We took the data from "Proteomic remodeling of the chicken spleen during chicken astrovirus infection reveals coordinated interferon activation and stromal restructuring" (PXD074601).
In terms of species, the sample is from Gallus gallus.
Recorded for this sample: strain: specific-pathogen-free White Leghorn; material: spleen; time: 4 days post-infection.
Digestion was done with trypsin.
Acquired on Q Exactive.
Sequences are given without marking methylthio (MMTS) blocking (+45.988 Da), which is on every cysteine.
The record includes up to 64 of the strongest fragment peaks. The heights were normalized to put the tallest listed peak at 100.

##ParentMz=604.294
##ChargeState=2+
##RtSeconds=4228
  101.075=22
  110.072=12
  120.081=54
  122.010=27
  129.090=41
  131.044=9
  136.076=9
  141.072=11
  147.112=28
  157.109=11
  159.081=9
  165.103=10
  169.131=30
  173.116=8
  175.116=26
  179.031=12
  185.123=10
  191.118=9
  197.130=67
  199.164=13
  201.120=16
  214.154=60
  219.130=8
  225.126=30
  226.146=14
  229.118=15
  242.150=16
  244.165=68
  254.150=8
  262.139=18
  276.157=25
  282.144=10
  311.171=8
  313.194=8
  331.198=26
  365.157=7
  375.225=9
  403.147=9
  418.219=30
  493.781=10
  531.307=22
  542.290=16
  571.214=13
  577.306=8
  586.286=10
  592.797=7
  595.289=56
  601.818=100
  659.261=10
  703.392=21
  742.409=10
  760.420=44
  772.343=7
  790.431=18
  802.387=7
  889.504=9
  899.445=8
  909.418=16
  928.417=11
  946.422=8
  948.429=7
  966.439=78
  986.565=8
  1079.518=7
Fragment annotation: 147.112 -> y1 +K, 244.165 -> y2 +P, 331.198 -> y3 +S, 531.307 -> y5 +LS, 703.392 -> y7 +TA, 760.420 -> y8 +G, 909.418 -> y9 +C, 966.439 -> y10 +G, 1079.518 -> y11 +L, 242.150 -> b2 +QL, 742.409 -> y8-H2O, 948.429 -> y10-H2O, 225.126 -> b2-NH3, 282.144 -> b3-NH3, 659.261 -> b7-H2O, 772.343 -> b8-H2O, 946.422 -> b10-H2O, 214.154 -> a2, 595.289 -> parent-H2O++
What it could be:
- QLGCGTALSSPK (99%)
Elemental formula: C49H86N14O17S2 | Calculated monoisotopic mass: 1206.5737 Da | Bond coverage: 9 of 11 | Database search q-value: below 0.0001 | Neutral mass: 1206.573 Da | Residues the ladder does not order: T6-A7, L8-S9